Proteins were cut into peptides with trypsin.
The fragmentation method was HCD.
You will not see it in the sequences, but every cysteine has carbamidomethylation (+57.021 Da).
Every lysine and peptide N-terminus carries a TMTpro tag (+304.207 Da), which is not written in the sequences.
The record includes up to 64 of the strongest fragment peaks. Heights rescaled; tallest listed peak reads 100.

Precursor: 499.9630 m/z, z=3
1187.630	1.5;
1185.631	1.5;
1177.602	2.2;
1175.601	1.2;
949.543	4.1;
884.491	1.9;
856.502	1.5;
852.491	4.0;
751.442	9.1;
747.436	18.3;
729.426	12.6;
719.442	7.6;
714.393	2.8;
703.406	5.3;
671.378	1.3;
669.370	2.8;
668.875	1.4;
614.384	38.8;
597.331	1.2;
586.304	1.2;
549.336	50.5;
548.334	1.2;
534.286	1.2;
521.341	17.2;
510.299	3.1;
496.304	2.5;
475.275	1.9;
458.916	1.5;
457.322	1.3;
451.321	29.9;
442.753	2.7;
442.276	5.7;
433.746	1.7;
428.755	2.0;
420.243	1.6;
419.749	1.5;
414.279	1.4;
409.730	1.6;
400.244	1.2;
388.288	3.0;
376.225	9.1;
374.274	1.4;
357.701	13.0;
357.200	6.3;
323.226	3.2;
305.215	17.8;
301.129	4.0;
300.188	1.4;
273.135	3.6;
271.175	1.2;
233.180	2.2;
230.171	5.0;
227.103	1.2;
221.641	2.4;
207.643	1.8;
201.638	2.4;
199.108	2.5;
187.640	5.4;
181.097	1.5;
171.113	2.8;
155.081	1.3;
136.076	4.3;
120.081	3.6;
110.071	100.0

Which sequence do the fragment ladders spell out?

Converting the precursor at m/z 499.9630 (3+) to neutral mass gives 1496.867 Da.

Series: y; read from: C-terminus; start: water plus a proton (19.018):
y1 451.321: +432.303 = K(+304.21)
y2 614.384: +163.063 = Y
y3 751.442: +137.058 = H
y4 852.491: +101.049 = T
y5 949.543: +97.052 = P
The last y ion falls 548.33 short of MH+, which corresponds to tentatively F + P, or L/I + M, after taking off the terminal +304.21, order unknown

Starting from a proton (1.007), the b series reads from the N-terminus:
b2 549.336: +548.329 = tentatively F + P, or L/I + M, after taking off the terminal +304.21, order unknown
b4 747.436: +198.100 = tentatively P + T, order unknown
b5 884.491: +137.055 = H
From the last b ion up to MH+ less water: 595.37 = tentatively K(+304.21) + Y, order unknown

Combined: (548.329 Da)PTHYK. These steps give only the mass of each gap.

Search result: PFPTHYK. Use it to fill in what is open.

548.329: (tmtpro)-PF, 548.328 by calculation
The whole peptide comes to 1496.864 Da, against 1496.867 measured.

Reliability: 98%
Peak labels: 110.071: immonium H; 120.081: immonium F; 136.076: immonium Y; 171.113: int. PT-CO; 181.097: int. PT-H2O; 199.108: int. PT; 273.135: int. HY-CO; 301.129: int. HY; 305.215: whole tag; 374.274: a1; 376.225: y3++; 433.746: b5-H2O++; 442.753: b5++; 451.321: y1; 475.275: y5++; 521.341: a2; 549.336: b2; 614.384: y2; 719.442: a4; 729.426: b4-H2O; 747.436: b4; 751.442: y3; 852.491: y4; 856.502: a5; 884.491: b5; 949.543: y5